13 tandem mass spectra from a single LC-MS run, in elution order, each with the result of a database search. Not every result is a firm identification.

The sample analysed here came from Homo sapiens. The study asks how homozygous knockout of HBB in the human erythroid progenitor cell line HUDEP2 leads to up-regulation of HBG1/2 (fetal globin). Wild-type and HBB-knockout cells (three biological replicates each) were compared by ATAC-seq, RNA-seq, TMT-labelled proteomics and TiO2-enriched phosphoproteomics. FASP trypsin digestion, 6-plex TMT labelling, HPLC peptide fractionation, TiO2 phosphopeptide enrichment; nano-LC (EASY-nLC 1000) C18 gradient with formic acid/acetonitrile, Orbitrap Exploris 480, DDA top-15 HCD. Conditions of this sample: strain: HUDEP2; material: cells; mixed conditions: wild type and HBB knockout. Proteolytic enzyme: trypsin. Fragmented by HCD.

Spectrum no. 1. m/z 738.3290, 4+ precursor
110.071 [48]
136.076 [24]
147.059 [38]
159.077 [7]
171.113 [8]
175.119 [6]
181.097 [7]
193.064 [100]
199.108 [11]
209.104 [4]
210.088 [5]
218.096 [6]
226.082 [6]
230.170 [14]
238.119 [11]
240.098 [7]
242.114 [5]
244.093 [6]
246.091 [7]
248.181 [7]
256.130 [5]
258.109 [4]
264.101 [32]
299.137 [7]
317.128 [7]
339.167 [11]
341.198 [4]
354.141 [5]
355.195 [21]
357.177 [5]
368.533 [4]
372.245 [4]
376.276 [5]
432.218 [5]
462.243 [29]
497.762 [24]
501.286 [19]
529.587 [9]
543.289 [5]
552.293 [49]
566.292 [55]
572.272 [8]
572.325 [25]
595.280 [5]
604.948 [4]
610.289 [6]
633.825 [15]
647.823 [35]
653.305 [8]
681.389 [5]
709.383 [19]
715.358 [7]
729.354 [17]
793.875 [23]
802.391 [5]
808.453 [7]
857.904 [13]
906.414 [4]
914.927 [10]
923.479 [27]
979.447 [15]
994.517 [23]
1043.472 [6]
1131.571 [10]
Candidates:
1. [+229.1629]-AAEAHVDAHYYEQNEQPTGTC[+71.0371]AAC[+71.0371], 90%
Peaks accounted for:
110.071 → imm. H
136.076 → imm. Y
159.077 → TG internal
171.113 → PT-28 internal
181.097 → PT-18 internal
193.064 → y_1
199.108 → PT internal
209.104 → AH internal
226.082 → NE-18 internal
230.170 → tag ion
238.119 → PTG-18 internal
240.098 → EQ-18 internal
244.093 → NE internal
246.091 → y_2-18
256.130 → PTG internal
258.109 → EQ internal
264.101 → y_2
317.128 → y_3-18
355.195 → b_5^2+
357.177 → PTGT internal
372.245 → b_2
432.218 → b_10^3+
462.243 → b_7^2+
497.762 → b_8^2+
501.286 → b_3
529.587 → b_12^3+
566.292 → b_9^2+
572.272 → b_13^3+
572.325 → b_4
610.289 → b_14^3+
647.823 → b_10^2+
653.305 → b_15^3+
681.389 → a_5
709.383 → b_5
729.354 → b_11^2+
793.875 → b_12^2+
808.453 → b_6
857.904 → b_13^2+
906.414 → b_14-17^2+
914.927 → b_14^2+
923.479 → b_7
979.447 → b_15^2+
994.517 → b_8
1043.472 → b_16^2+
1131.571 → b_9

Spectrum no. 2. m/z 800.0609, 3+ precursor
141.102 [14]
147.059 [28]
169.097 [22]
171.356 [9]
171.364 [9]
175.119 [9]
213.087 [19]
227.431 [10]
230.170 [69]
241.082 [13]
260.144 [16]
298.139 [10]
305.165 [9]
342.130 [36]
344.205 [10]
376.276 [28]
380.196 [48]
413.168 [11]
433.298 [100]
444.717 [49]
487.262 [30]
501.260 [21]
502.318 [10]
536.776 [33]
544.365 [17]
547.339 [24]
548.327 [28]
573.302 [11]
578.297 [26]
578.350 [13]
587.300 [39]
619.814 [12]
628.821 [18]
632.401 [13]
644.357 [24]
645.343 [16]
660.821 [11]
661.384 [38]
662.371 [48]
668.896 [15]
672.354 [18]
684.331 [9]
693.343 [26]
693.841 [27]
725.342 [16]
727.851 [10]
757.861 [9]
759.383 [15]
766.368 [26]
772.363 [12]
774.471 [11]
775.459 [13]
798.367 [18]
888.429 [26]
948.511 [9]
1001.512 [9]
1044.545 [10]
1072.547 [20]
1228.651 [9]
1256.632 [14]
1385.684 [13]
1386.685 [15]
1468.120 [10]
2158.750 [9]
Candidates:
1. [+229.1629]-EREDEIATM[+15.9949]EC[+71.0371]INN[+0.9840]GK[+229.1629], 85%
2. another sequence or form, 15%
Peaks accounted for:
230.170 → tag ion
376.276 → y_1
380.196 → b_4^2+
433.298 → y_2
444.717 → b_5^2+
501.260 → b_6^2+
536.776 → b_7^2+
548.327 → y_3
578.297 → b_8-18^2+
587.300 → b_8^2+
644.357 → b_3
645.343 → y_4-17
660.821 → b_9^2+
662.371 → y_4
725.342 → b_10^2+
759.383 → b_4
775.459 → y_5
888.429 → b_5
1001.512 → b_6
1072.547 → b_7
1256.632 → b_9-64
1385.684 → b_10-64
1386.685 → b_10-64 isotope

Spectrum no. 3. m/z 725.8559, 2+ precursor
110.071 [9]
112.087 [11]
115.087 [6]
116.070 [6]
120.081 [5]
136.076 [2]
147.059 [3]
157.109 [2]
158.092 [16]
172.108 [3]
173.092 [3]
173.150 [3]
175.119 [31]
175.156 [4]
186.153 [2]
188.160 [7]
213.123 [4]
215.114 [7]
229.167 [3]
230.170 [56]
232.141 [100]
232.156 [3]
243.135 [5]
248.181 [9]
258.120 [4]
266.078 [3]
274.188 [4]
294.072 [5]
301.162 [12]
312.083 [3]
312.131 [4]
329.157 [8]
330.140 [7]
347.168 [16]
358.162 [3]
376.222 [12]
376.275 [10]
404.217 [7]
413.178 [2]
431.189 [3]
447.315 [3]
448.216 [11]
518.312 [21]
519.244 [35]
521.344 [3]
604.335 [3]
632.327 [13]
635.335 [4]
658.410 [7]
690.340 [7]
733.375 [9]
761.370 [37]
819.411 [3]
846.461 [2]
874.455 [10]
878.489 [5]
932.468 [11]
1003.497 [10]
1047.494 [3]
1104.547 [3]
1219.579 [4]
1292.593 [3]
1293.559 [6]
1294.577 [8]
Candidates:
1. [+229.1629]-C[+71.0371]DLELETN[+0.9840]GR, 90%
Peaks accounted for:
112.087 → imm. R-17
157.109 → y_1-18
158.092 → y_1-17
175.119 → y_1
215.114 → y_2-17
230.170 → tag ion
232.141 → y_2
243.135 → LE internal
329.157 → y_3-18
330.140 → y_3-17
347.168 → y_3
358.162 → DLE internal
376.222 → a_1
404.217 → b_1
431.189 → y_4-17
448.216 → y_4
519.244 → b_2
604.335 → a_3
632.327 → b_3
690.340 → y_6
733.375 → a_4
761.370 → b_4
846.461 → a_5
874.455 → b_5
932.468 → y_8
1003.497 → b_6
1047.494 → y_9
1104.547 → b_7
1219.579 → b_8

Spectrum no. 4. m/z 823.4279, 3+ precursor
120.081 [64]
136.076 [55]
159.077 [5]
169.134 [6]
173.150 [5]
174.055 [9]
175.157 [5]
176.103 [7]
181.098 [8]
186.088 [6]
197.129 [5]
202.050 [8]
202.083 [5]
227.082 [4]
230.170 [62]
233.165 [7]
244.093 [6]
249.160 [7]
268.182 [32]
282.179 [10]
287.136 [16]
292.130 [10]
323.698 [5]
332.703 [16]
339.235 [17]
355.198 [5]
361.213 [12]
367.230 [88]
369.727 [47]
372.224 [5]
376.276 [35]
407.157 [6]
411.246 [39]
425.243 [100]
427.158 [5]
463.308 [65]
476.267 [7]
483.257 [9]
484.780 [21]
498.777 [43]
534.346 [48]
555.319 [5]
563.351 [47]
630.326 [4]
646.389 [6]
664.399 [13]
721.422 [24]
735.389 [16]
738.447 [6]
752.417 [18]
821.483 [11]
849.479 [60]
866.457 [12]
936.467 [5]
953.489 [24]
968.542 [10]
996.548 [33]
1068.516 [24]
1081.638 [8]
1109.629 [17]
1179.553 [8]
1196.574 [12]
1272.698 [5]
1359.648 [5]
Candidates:
1. [TMT6plex]-HPVTGQFLYQDSNW[Dioxidation]ASK[TMT6plex], 90%
Elemental formula: C106[13C]8H168N26[15N]2O33
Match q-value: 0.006
Residues the ladder does not order: P2-V3
Peaks accounted for:
120.081 → imm. F
136.076 → imm. Y
159.077 → TG internal
169.134 → PV-28 internal
186.088 → GQ internal
197.129 → PV internal
202.083 → SN internal
230.170 → tag ion
244.093 → QD internal
282.179 → b_3^2+
287.136 → TGQ internal
292.130 → YQ internal
323.698 → b_4-18^2+
332.703 → b_4^2+
339.235 → a_1
355.198 → PVTG internal
361.213 → b_5^2+
367.230 → b_1
376.276 → y_1
407.157 → YQD internal
425.243 → b_6^2+
463.308 → y_2
483.257 → PVTGQ internal
498.777 → b_7^2+
534.346 → y_3
555.319 → b_8^2+
563.351 → b_3
630.326 → PVTGQF internal
646.389 → b_4-18
664.399 → b_4
721.422 → b_5
735.389 → y_4-17
752.417 → y_4
821.483 → a_6
849.479 → b_6
866.457 → y_5
936.467 → y_6-17
953.489 → y_6
996.548 → b_7
1068.516 → y_7
1081.638 → a_8
1109.629 → b_8
1179.553 → y_8-17
1196.574 → y_8
1272.698 → b_9
1359.648 → y_9

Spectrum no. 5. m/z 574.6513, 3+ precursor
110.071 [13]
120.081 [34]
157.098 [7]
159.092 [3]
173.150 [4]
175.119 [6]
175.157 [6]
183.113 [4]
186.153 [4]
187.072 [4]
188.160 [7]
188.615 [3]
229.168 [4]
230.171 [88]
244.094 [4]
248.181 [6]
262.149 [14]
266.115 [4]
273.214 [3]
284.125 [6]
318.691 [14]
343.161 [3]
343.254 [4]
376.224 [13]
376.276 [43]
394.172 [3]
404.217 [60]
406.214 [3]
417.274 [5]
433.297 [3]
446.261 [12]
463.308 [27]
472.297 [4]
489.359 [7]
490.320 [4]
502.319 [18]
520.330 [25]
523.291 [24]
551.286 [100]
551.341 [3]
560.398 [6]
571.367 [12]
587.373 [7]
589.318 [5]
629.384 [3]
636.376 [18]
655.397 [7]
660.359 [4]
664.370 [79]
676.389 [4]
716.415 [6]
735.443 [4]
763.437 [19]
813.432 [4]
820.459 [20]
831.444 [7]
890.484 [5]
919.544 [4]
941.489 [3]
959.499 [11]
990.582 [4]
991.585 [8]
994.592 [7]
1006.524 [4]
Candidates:
1. [+229.1629]-C[+71.0371]FIVGADN[-17.0265]VGSK[+229.1629], 40%
2. another sequence or form, 60%
Peaks accounted for:
120.081 → imm. F
157.098 → VG internal
187.072 → AD internal
230.171 → tag ion
244.094 → GAD internal
343.161 → VGAD internal
376.224 → a_1
376.276 → y_1
404.217 → b_1
463.308 → y_2
502.319 → y_3-18
520.330 → y_3
523.291 → a_2
551.286 → b_2
636.376 → a_3
664.370 → b_3
716.415 → y_5
735.443 → a_4
763.437 → b_4
813.432 → y_6-18
820.459 → b_5
831.444 → y_6
941.489 → y_8-18
959.499 → y_8
1006.524 → b_7

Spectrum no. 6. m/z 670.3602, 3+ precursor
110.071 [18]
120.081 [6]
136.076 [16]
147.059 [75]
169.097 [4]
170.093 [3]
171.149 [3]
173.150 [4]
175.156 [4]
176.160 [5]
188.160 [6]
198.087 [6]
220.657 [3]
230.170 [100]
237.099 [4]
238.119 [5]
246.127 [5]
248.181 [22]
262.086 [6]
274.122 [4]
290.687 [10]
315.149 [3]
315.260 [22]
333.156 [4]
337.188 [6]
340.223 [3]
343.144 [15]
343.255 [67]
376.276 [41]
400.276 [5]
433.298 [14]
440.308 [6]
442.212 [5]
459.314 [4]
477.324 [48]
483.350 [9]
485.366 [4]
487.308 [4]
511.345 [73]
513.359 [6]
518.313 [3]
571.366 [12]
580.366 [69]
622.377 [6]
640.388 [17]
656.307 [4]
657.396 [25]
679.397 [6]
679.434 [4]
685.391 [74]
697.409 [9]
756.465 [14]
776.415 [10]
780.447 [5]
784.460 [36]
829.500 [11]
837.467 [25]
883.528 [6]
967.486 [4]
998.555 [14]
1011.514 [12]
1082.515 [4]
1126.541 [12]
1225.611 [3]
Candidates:
1. [+229.1629]-LPAC[+71.0371]VVDC[+71.0371]GT[-18.0106]GYTK[+229.1629], 40%
2. another sequence or form, 60%
Peaks accounted for:
136.076 → imm. Y
169.097 → PA internal
198.087 → GT[-18.0106]G internal
230.170 → tag ion
246.127 → C[+71.0371]V-28 internal
274.122 → C[+71.0371]V internal
315.260 → a_1
343.144 → PAC[+71.0371] internal
343.255 → b_1
376.276 → y_1
440.308 → b_2
442.212 → PAC[+71.0371]V internal
459.314 → y_2-18
477.324 → y_2
483.350 → a_3
511.345 → b_3
622.377 → y_3-18
640.388 → y_3
656.307 → PAC[+71.0371]VVD internal
657.396 → a_4
679.397 → y_4-18
685.391 → b_4
697.409 → y_4
756.465 → a_5
780.447 → y_5
784.460 → b_5
837.467 → y_6
883.528 → b_6
998.555 → b_7
1011.514 → y_7
1126.541 → y_8
1225.611 → y_9

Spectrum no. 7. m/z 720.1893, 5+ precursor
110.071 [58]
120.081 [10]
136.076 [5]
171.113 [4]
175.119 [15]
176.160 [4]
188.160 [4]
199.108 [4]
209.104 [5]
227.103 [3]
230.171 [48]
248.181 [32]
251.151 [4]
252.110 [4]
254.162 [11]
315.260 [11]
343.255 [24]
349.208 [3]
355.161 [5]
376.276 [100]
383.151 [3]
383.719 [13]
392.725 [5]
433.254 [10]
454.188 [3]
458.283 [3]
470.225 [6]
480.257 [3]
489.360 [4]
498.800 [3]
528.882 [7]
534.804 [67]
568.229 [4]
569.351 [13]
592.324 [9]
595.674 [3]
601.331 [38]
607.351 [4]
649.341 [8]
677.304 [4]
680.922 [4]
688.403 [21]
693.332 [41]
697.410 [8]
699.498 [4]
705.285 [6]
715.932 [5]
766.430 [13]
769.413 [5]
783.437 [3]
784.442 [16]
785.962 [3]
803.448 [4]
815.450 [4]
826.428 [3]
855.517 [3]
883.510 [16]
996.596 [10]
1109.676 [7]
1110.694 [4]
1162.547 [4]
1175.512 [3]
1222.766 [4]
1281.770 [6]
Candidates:
1. [+229.1629]-IPEQSVLLLHAC[+71.0371]AHNPTGVDPRPEQW[+31.9898]K[+229.1629], 35%
2. another sequence or form, 65%
Peaks accounted for:
110.071 → imm. H
171.113 → PT-28 internal
199.108 → PT internal
209.104 → HA internal
227.103 → PE internal
230.171 → tag ion
251.151 → LH internal
252.110 → HN internal
254.162 → PR internal
315.260 → a_1
343.255 → b_1
355.161 → PEQ internal
376.276 → y_1
383.151 → HAC[+71.0371] internal
454.188 → HAC[+71.0371]A internal
470.225 → PTGVD internal
480.257 → PRPE internal
569.351 → b_3
592.324 → y_7-18^2+
601.331 → y_7^2+
697.410 → b_4
715.932 → b_11^2+
766.430 → b_5-18
784.442 → b_5
855.517 → a_6
883.510 → b_6
996.596 → b_7
1109.676 → b_8
1222.766 → b_9

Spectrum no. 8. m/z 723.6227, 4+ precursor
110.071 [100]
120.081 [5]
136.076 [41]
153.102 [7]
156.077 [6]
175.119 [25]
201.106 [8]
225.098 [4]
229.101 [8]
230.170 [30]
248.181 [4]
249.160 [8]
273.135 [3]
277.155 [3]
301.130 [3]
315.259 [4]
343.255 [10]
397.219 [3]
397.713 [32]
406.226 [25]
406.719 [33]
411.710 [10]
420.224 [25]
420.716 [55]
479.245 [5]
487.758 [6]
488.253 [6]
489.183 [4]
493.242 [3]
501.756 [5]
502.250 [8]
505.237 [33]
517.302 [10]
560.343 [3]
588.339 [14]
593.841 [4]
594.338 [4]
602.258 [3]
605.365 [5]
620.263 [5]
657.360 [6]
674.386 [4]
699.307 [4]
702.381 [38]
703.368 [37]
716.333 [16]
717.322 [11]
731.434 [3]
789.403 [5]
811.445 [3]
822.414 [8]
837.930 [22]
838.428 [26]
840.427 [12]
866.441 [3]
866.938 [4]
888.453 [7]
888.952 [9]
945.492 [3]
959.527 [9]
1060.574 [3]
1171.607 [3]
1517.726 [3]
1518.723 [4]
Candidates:
1. [+229.1629]-IC[+71.0371]AN[+0.9840]HYITPMMELK[+229.1629]PNAGSDR, 85%
2. another sequence or form, 15%
Peaks accounted for:
110.071 → imm. H
136.076 → imm. Y
175.119 → y_1
201.106 → PM-28 internal
229.101 → PM internal
230.170 → tag ion
249.160 → YI-28 internal
273.135 → HY-28 internal
277.155 → YI internal
301.130 → HY internal
315.259 → a_1
343.255 → b_1
411.710 → b_5-18^2+
420.716 → b_5^2+
489.183 → PMME internal
493.242 → b_6-18^2+
502.250 → b_6^2+
505.237 → y_5
517.302 → b_2
560.343 → a_3
588.339 → b_3
593.841 → y_9^2+
594.338 → y_9^2+ isotope
602.258 → y_6-17
699.307 → y_7-17
703.368 → b_4
716.333 → y_7
731.434 → MELK[+229.1629] internal
789.403 → y_12^2+
822.414 → b_5-18
837.930 → y_13^2+
838.428 → y_13^2+ isotope
840.427 → b_5
888.453 → y_14^2+
888.952 → y_14^2+ isotope
959.527 → PMMELK[+229.1629] internal

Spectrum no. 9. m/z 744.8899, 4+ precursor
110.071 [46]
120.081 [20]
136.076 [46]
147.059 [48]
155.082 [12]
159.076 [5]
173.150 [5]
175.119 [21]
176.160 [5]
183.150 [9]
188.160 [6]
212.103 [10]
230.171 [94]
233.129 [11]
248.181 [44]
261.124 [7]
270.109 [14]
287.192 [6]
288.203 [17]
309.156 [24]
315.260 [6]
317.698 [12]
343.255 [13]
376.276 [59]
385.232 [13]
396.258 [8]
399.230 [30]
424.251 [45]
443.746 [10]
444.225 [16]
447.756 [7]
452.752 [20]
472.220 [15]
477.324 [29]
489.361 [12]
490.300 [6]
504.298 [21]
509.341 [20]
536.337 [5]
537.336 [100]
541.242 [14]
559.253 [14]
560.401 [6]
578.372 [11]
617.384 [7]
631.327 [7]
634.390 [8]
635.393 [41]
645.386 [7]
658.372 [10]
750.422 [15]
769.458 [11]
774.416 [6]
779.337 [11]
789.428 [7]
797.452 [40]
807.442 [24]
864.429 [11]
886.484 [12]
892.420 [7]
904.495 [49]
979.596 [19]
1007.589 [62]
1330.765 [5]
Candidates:
1. [+229.1629]-GHIPYPLPPNYSYGLC[+71.0371]PGN[+0.9840]GTTK[+229.1629], 90%
Peaks accounted for:
110.071 → imm. H
136.076 → imm. Y
155.082 → PG internal
159.076 → GT internal
212.103 → PN internal
230.171 → tag ion
233.129 → PY-28 internal
261.124 → PY internal
270.109 → PGN[+0.9840] internal
287.192 → b_1
309.156 → PPN internal
317.698 → b_4^2+
376.276 → y_1
396.258 → a_2
399.230 → b_5^2+
424.251 → b_2
443.746 → y_7-18^2+
447.756 → b_6^2+
452.752 → y_7^2+
472.220 → PPNY internal
477.324 → y_2
504.298 → b_7^2+
509.341 → a_3
537.336 → b_3
559.253 → PPNYS internal
578.372 → y_3
617.384 → y_4-18
634.390 → b_4
635.393 → y_4
658.372 → b_10^2+
750.422 → y_5
769.458 → a_5
774.416 → b_12-18^2+
789.428 → y_6-18
797.452 → b_5
807.442 → y_6
886.484 → y_7-18
904.495 → y_7
979.596 → a_7
1007.589 → b_7

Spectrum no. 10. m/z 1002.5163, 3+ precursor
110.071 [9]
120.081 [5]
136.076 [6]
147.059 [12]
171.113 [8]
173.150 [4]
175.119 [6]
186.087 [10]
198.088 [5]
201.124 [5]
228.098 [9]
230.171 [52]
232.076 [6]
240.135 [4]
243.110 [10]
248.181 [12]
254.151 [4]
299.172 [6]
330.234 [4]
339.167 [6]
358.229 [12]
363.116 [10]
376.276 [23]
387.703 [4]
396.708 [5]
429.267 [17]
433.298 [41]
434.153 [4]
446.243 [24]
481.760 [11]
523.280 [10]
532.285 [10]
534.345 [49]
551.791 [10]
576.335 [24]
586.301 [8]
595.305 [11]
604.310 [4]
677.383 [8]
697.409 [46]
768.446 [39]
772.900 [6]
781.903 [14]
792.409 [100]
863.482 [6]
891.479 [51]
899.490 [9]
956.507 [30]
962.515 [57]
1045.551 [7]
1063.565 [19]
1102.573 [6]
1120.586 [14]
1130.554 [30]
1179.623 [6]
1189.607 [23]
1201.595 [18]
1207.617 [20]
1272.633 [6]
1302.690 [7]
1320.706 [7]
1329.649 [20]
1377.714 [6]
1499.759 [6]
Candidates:
1. [+229.1629]-QAFTDVATGSLGQGLGAAC[+71.0371]GMAYTGK[+229.1629] via the M+1 peak, 90%
Peaks accounted for:
120.081 → imm. F
136.076 → imm. Y
171.113 → VA internal
186.087 → GQ internal
201.124 → SL internal
230.171 → tag ion
232.076 → C[+71.0371]G internal
243.110 → GQG internal
299.172 → LGQ internal
330.234 → a_1
358.229 → b_1
363.116 → C[+71.0371]GM internal
376.276 → y_1
429.267 → b_2
433.298 → y_2
434.153 → AC[+71.0371]GM internal
534.345 → y_3
576.335 → b_3
677.383 → b_4
697.409 → y_4
768.446 → y_5
792.409 → b_5
863.482 → a_6
891.479 → b_6
899.490 → y_6
956.507 → y_7
962.515 → b_7
1045.551 → b_8-18
1063.565 → b_8
1102.573 → b_9-18
1120.586 → b_9
1130.554 → y_8
1179.623 → a_10
1189.607 → b_10-18
1201.595 → y_9
1207.617 → b_10
1272.633 → y_10
1302.690 → b_11-18
1320.706 → b_11
1329.649 → y_11
1377.714 → b_12
1499.759 → y_13

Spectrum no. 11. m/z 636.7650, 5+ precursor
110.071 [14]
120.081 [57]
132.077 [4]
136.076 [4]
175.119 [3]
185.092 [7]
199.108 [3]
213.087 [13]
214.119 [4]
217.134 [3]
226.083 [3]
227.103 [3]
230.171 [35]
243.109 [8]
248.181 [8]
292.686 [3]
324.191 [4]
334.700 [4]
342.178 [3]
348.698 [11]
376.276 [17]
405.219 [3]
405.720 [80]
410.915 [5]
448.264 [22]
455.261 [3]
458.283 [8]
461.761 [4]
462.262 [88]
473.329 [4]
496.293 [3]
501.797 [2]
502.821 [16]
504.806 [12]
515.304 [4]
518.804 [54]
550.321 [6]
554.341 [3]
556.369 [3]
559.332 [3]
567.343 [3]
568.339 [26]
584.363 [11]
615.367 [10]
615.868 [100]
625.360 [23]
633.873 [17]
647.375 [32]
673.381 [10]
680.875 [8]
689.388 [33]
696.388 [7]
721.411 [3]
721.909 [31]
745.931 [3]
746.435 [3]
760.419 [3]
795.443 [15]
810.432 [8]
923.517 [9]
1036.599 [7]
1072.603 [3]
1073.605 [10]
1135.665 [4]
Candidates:
1. [+229.1629]-IDTHNIIVNQLVFPDPEK[+229.1629]PC[+71.0371]K[+229.1629] via the M+1 peak, 90%
Peaks accounted for:
110.071 → imm. H
120.081 → imm. F
185.092 → PD-28 internal
199.108 → PE-28 internal
213.087 → PD internal
214.119 → VN internal
227.103 → PE internal
230.171 → tag ion
243.109 → NQ internal
324.191 → y_3^2+
342.178 → VNQ internal
348.698 → b_4^2+
376.276 → y_1
405.720 → b_5^2+
410.915 → y_6^3+
455.261 → IVNQ internal
458.283 → b_2
462.262 → b_6^2+
502.821 → y_4^2+
518.804 → b_7^2+
550.321 → y_2
559.332 → b_3
567.343 → y_5^2+
568.339 → b_8^2+
584.363 → PEK[+229.1629] internal
615.868 → y_6^2+
625.360 → b_9^2+
647.375 → y_3
673.381 → y_7^2+
680.875 → b_10-17^2+
689.388 → b_10^2+
696.388 → b_4
721.909 → y_8^2+
745.931 → b_11^2+
746.435 → b_11^2+ isotope
795.443 → y_9^2+
810.432 → b_5
923.517 → b_6
1036.599 → b_7
1135.665 → b_8

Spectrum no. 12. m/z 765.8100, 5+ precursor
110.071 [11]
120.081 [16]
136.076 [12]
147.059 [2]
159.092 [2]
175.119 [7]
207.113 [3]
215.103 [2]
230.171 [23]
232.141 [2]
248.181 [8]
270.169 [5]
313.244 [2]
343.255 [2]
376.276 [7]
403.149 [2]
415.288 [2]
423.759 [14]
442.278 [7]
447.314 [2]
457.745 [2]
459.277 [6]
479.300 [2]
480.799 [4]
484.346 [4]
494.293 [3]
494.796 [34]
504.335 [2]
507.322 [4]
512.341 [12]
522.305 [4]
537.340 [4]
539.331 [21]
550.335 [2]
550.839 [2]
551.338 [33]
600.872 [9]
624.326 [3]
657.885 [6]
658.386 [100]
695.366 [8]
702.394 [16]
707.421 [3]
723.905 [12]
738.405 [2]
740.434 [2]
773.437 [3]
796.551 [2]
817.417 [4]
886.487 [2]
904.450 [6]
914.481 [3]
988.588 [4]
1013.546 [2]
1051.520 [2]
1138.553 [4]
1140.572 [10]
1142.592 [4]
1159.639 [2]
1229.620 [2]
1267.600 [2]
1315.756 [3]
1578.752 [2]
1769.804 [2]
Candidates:
1. [+229.1629]-K[+229.1629]SGDAAIVDMVPGK[+229.1629]PMC[+71.0371]VESFSDYPPLGR, 90%
Peaks accounted for:
120.081 → imm. F
136.076 → imm. Y
175.119 → y_1
215.103 → VD internal
230.171 → tag ion
232.141 → y_2
270.169 → y_5^2+
403.149 → PMC[+71.0371] internal
415.288 → GK[+229.1629] internal
423.759 → b_4^2+
442.278 → y_4
459.277 → b_5^2+
494.796 → b_6^2+
512.341 → PGK[+229.1629] internal
522.305 → y_5-17
539.331 → y_5
551.338 → b_7^2+
600.872 → b_8^2+
658.386 → b_9^2+
702.394 → y_6
723.905 → b_10^2+
740.434 → PGK[+229.1629]PM internal
773.437 → b_11^2+
817.417 → y_7
904.450 → y_8
914.481 → PGK[+229.1629]PMC[+71.0371] internal
988.588 → b_6
1051.520 → y_9
1138.553 → y_10
1140.572 → y_18^2+
1267.600 → y_11
1315.756 → b_9

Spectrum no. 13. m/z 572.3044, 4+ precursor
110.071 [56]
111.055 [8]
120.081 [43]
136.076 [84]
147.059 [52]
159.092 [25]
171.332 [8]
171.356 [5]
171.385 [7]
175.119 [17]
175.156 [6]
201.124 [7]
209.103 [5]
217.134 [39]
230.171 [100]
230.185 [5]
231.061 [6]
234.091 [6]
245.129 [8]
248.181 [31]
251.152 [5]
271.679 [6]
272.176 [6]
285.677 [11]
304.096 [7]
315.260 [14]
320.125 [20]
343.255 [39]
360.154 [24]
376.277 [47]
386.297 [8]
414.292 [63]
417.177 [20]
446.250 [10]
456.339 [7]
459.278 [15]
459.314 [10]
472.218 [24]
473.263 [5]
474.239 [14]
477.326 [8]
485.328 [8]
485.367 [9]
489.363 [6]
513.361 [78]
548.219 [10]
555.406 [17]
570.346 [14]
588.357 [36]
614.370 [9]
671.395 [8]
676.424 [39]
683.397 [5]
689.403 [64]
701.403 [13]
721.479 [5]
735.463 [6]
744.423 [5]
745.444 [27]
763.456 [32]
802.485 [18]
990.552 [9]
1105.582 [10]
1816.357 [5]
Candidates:
1. [+229.1629]-IAVYSC[+71.0371]PFDGMITET[-18.0106]K[+229.1629], 25%
2. [+229.1629]-IAVYSC[+71.0371]PFDGMITE[-18.0106]TK[+229.1629], 15%
3. another sequence or form, 60%
Peaks accounted for (first sequence):
120.081 → imm. F
136.076 → imm. Y
217.134 → PF-28 internal
230.171 → tag ion
245.129 → PF internal
285.677 → y_3-18^2+
304.096 → DGM internal
315.260 → a_1
320.125 → FDG internal
343.255 → b_1
360.154 → PFD internal
376.277 → y_1
386.297 → a_2
414.292 → b_2
417.177 → PFDG internal
459.314 → y_2
485.367 → a_3
513.361 → b_3
548.219 → PFDGM internal
570.346 → y_3-18
588.357 → y_3
671.395 → y_4-18
676.424 → b_4
689.403 → y_4
735.463 → a_5
745.444 → b_5-18
763.456 → b_5
802.485 → y_5
990.552 → y_7
1105.582 → y_8